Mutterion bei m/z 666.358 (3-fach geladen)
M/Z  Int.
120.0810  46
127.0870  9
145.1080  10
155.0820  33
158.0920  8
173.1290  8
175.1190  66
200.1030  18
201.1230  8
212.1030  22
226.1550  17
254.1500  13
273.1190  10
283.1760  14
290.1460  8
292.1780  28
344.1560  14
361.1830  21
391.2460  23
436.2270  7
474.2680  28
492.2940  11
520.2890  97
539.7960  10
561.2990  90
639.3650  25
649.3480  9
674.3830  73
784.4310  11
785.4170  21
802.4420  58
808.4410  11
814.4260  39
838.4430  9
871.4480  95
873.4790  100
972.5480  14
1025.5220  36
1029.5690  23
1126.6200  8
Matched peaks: 175.1190: y1 +R | 290.1460: y2 +D | 361.1830: y3 +A | 474.2680: y4 +I | 561.2990: y5 +S | 674.3830: y6 +L | 802.4420: y7 +Q | 873.4790: y8 +A | 972.5480: y9 +V | 1029.5690: y10 +G | 1126.6200: y11 +P | 292.1780: b1 +(itraq4)-F | 391.2460: b2 +V | 520.2890: b3 +E | 814.4260: b5 +FF | 871.4480: b6 +G | 1025.5220: b8 +PG | 158.0920: y1-NH3 | 273.1190: y2-NH3 | 344.1560: y3-NH3 | 784.4310: y7-H2O | 785.4170: y7-NH3 | 649.3480: b4-H2O | 492.2940: a3 | 127.0870: internal GP-CO | 155.0820: internal GP | 173.1290: internal LS-CO | 200.1030: internal AQ | 201.1230: internal LS | 212.1030: internal GPG | 254.1500: internal PGV | 120.0810: immonium F | 145.1080: whole tag
Candidate: (itraq4)-FVEFFGPGVAQLSIADR
Estimated probability: 0.99
Also possible: none close
Theoretical neutral mass: 1996.0540 Da
Intensity explained: 92%
Protein's organism: Mus musculus
Residues the ladder does not order: none

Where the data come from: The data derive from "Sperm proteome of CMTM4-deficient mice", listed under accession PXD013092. The sample was sourced from Mus musculus. Experimental condition: material: sperm; itraq mix: Cmtm4 knockout and wild type. Peptides were generated by digestion with trypsin. Acquisition was done on Q Exactive.